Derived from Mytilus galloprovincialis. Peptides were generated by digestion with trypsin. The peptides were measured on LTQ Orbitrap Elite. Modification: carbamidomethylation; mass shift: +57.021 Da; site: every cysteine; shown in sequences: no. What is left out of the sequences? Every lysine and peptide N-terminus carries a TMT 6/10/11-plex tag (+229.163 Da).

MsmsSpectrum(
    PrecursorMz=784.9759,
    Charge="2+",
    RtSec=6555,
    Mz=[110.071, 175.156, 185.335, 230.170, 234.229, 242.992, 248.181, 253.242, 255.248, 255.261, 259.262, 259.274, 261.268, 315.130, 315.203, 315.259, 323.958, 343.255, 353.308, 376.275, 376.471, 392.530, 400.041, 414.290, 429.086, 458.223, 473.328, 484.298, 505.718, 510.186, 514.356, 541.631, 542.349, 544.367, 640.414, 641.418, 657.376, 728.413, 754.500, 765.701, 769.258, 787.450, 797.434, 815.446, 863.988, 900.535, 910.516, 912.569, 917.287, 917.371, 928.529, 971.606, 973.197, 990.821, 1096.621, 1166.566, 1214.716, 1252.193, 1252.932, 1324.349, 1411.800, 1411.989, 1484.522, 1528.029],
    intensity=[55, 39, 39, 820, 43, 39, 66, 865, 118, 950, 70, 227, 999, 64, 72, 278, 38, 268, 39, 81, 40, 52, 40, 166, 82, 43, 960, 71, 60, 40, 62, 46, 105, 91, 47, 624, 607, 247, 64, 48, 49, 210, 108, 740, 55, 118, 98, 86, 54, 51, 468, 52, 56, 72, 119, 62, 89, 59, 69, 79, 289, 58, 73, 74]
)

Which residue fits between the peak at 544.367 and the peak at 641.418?
The gap equals 97.051 and corresponds to proline (P), which has a residue mass of 97.053.

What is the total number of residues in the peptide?
It contains 11 residues.

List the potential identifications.
IAQDASLPAPK
Estimated confidence: 99%

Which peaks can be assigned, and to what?
- y1 +K, 376.275
- y2 +P, 473.328
- y3 +A, 544.367
- y4 +P, 641.418
- y5 +L, 754.500
- y7 +AS, 912.569
- b1 +I, 343.255
- b2 +A, 414.290
- b3 +Q, 542.349
- b4 +D, 657.376
- b5 +A, 728.413
- b6 +S, 815.446
- b7 +L, 928.529
- b9 +PA, 1096.621
- b6-H2O, 797.434
- b7-H2O, 910.516
- a1, 315.259
- a3, 514.356
- a6, 787.450
- a7, 900.535
- int(AQD), 315.130
- cleaved tag, 230.170